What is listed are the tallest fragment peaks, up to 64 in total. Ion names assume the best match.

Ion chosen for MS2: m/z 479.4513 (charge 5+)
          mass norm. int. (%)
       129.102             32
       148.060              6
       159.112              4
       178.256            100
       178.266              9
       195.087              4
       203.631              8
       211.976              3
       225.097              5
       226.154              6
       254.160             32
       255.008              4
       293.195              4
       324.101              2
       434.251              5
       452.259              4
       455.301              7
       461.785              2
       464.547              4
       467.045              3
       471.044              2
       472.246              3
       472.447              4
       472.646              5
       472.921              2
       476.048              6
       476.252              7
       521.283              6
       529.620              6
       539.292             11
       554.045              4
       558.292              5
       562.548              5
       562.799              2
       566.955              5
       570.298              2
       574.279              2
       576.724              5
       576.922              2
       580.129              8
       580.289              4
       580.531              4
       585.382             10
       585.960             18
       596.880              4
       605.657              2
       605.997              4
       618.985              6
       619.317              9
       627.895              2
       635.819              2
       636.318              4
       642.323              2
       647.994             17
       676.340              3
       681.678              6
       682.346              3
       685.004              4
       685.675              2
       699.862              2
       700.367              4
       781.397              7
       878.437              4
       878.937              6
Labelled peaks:
y1 +E: 148.06
y10^2: 570.30
y11^2 +M: 635.82
y12^2 +K: 699.86
y13^2 +Y: 781.40
y14^3 +H: 566.96
y15^2 +G: 878.44
y15^3: 585.96
y16^3 +V: 618.99
y17^3 +S: 647.99
y18^3 +T: 681.68
b2 +RP: 254.16
b4 +PT: 452.26
b5 +S: 539.29
b4-18: 434.25
b5-18: 521.28
precursor-17^5: 476.05
precursor-17^5 iso1: 476.25
y16^3 iso1: 619.32
y15^2 iso1: 878.94
Putative IDs: {"RPPTSVGHYKMVKHRGDKGNE": "very strong, 99%"}
PTMs: none; Molecular formula: C102H165N35O30S; Theoretical neutral mass: 2392.2182 Da; Matched intensity: 34%; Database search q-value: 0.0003; Protein match: Beta-1,4-galactosyltransferase 3 (B4GALT3, O60512); Organism: Homo sapiens; Observed mass: 2392.220 Da

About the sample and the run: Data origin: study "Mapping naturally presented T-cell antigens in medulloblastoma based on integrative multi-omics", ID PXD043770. Sample origin: Homo sapiens. Experimental condition: material: brain tumor tissue; clinical group: medulloblastoma; extract: HLA class II immunoprecipitation (Tü39 and L243). Peptides analyzed as is, no protease digest. Instrument = Orbitrap Fusion Lumos; fragmentation = HCD.